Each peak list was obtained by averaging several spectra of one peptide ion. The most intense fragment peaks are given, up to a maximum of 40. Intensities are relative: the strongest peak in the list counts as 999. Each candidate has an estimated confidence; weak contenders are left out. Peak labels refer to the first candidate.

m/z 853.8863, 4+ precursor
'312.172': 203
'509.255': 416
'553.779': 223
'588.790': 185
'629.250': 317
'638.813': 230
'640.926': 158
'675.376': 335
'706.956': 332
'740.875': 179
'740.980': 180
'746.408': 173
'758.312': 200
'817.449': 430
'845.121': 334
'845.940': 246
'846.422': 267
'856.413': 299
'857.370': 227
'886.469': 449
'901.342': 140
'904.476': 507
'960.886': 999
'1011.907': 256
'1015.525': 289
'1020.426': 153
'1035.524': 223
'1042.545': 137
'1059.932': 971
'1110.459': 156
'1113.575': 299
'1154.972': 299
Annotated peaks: 312.172 is y2; 629.250 is y5; 640.926 is y18(3+); 675.376 is b8; 706.956 is y20(3+); 746.408 is b9; 817.449 is b10; 857.370 is y7; 886.469 is b11-H2O; 904.476 is b11; 960.886 is y18(2+); 1020.426 is y8; 1035.524 is b12; 1059.932 is y20(2+); 1110.459 is y21(2+)
First choice: VPAPAPAAAASMASTPTPSTGDGGEAEYEVSDDHR
Match probability: 90%
Modifications: none | Chemical formula: C142H218N40O56S | Monoisotopic mass: 3411.5161 Da | Share of listed intensity explained: 57% | Bonds covered: 12 of 34 | Order taken from the database: V1-A8, A13-S14, P16-T17, P18-E27, E29-V30, S31-D33, H34-R35

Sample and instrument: Organism: Zea mays. The data were collected using CID fragmentation.